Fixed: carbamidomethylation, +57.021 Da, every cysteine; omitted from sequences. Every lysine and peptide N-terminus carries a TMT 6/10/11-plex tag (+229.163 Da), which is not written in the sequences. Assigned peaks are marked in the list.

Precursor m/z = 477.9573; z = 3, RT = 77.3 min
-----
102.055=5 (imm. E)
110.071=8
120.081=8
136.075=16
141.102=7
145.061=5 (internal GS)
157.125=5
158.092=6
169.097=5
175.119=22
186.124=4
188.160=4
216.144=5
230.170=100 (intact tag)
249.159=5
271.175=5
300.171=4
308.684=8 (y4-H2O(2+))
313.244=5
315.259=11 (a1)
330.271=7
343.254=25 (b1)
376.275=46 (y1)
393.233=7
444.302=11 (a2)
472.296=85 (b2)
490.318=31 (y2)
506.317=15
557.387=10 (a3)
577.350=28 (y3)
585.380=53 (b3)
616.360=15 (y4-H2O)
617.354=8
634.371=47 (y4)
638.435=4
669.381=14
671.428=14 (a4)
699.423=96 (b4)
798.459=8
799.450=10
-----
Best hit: LELNVGSNK
Assignment confidence: 0.99
Modified residues: only the fixed ones | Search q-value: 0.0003 | Residues the ladder does not order: none

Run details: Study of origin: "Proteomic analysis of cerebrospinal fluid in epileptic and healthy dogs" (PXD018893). Source species: Canis lupus familiaris. Recorded for this sample: material: cerebrospinal fluid. Proteolysis: trypsin. The instrument in this experiment was Q Exactive Plus.